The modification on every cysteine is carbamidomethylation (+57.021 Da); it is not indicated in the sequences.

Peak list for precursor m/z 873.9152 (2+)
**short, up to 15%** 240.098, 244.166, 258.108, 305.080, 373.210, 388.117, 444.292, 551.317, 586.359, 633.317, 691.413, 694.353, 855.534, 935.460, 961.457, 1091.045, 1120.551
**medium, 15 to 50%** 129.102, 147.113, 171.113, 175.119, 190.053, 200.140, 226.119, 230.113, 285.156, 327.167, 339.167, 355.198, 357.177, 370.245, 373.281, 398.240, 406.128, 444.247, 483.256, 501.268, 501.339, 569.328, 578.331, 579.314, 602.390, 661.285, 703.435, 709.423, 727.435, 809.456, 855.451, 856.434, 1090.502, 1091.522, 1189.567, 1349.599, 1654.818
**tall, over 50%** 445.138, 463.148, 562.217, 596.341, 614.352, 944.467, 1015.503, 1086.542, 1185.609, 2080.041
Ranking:
1. LGNLCVEDSNINEAAK | 90%
Chemical formula: C71H119N21O28S
Theoretical neutral mass: 1745.8254 Da
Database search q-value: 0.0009
Precursor neutral mass: 1745.816 Da
Residues whose order the peaks leave open: L1-G2, D8-A15
Assignments:
- 1090.502: y10
- 285.156: b3
- 129.102: y1-H2O
- 1349.599: y12
- 398.240: b4
- 1189.567: y11
- 200.140: y2-H2O
- 147.113: y1
- 370.245: a4
- 171.113: b2
- 961.457: y9

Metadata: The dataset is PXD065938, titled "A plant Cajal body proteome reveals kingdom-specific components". The sample analysed here came from Nicotiana benthamiana. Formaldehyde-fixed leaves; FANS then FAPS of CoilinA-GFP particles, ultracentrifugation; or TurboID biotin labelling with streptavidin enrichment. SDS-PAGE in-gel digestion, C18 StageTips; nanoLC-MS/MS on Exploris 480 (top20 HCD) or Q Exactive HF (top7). Recorded for this sample: material: leaf nuclear fractions and isolated Cajal bodies; extract: fluorescence-activated sorted nuclei and particles, crosslink reversed; method: label-free, Orbitrap Exploris 480, top20 HCD; pooled peak list. Proteins were proteolysed with trypsin. The software merged each recognised isotope cluster into one peak at charge 1.